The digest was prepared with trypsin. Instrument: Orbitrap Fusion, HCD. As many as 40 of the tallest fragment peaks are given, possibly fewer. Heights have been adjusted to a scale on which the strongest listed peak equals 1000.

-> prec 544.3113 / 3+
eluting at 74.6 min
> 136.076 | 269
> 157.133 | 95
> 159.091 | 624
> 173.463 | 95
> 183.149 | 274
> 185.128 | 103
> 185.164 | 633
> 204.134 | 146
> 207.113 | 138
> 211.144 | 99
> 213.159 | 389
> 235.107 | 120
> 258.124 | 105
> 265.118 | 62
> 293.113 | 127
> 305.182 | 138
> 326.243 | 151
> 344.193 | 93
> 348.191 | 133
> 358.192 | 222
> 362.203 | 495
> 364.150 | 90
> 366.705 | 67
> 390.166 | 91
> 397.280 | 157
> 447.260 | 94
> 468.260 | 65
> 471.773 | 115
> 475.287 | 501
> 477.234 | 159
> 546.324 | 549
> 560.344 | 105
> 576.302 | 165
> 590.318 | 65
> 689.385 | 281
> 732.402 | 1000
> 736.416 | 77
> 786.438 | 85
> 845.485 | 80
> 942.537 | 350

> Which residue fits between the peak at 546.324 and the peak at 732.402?
The spacing of 186.078 matches tryptophan (W), whose residue mass is 186.079.

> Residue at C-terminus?
Lysine, i.e. K.

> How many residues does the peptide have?
Number of residues: 15.

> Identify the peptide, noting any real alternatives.
LVIAYEPIWAIGTGK
How sure: 0.85
Alternatives: IVIAYEPIWAIGTGK (prob. 0.15)

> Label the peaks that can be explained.
y2 +GK (204.134); y3 +T (305.182); y4 +G (362.203); y5 +I (475.287); y6 +A (546.324); y7 +W (732.402); y7 2+ (366.705); y8 +I (845.485); y9 +P (942.537); y9 2+ (471.773); b2 +LV (213.159); b3 +I (326.243); b4 +A (397.280); b5 +Y (560.344); b6 +E (689.385); b7 +P (786.438); y4-H2O (344.193); y7-NH3 2+ (358.192); a2 (185.164); internal IA-CO (157.133); internal PI-CO (183.149); internal IA (185.128); internal AY-CO (207.113); internal PI (211.144); internal AY (235.107); internal WA (258.124); internal YE-CO (265.118); internal YE (293.113); internal IAY (348.191); internal AYE (364.150); internal YEP (390.166); internal VIAY (447.260); internal PIWA (468.260); internal IAYE (477.234); imm(Y) (136.076); imm(W) (159.091)

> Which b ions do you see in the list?
b2, b3, b4, b5, b6 and b7.

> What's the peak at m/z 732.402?
Peak m/z 732.402 -> y7: the last 7 residues (WAIGTGK), charge 1+.